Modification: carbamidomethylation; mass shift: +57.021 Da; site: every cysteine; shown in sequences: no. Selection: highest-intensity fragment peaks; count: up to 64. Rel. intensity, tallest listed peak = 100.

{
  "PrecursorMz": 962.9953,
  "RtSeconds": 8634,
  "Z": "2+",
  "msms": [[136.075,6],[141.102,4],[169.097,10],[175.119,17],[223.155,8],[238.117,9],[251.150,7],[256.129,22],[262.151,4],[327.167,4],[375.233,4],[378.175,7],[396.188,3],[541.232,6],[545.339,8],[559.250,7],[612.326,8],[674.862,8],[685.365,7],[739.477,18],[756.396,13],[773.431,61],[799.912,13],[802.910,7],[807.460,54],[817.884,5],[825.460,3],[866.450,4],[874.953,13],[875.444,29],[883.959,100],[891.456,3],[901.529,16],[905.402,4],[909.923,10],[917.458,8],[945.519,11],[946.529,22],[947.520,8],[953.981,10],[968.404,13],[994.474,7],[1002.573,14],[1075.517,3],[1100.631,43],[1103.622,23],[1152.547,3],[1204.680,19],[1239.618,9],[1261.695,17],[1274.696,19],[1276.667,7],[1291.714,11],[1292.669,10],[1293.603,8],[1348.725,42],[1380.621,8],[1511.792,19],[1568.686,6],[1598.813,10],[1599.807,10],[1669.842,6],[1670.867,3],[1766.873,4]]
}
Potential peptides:
1. SAPASYGSTTTKPMGLLSR (99%)
Modifications: none
Chemical formula: C82H137N23O28S
Share of listed intensity explained: 60%
Cleavages seen: 15 of 18
Protein's organism: Homo sapiens
Observed mass: 1923.976 Da
Residues the ladder does not order: S1-A2, P13-M14, G15-L16
Explained peaks:
imm Y 136.08
internal AP-CO 141.10
internal AP 169.10
y1 175.12
b3-H2O 238.12
b3 256.13
y2 262.15
b4 327.17
y3 375.23
b5-H2O 396.19
y5 545.34
b6-H2O 559.25
y13^2 674.86
y14^2 756.40
y7 773.43
y15^2 799.91
y17-H2O^2 874.95
y17-NH3^2 875.44
y17^2 883.96
y8 901.53
b10-H2O 905.40
precursor-H2O^2 953.98
y9 1002.57
y10 1103.62
b12 1152.55
y11 1204.68
y12 1291.71
y13 1348.73
y14 1511.79
y15 1598.81
y15 isotope 1599.81
y16 1669.84

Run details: The sample is from Homo sapiens. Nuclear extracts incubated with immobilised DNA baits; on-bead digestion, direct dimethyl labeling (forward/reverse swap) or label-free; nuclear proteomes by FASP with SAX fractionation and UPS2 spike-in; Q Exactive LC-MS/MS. Conditions of this sample: material: peripheral blood mononuclear cell nuclear extract; treatment: none (nuclear proteome); extract: nuclear extract, FASP digest; method: label-free, SAX fractionation; fraction: SAX pH 11. The spectra were recorded with HCD fragmentation.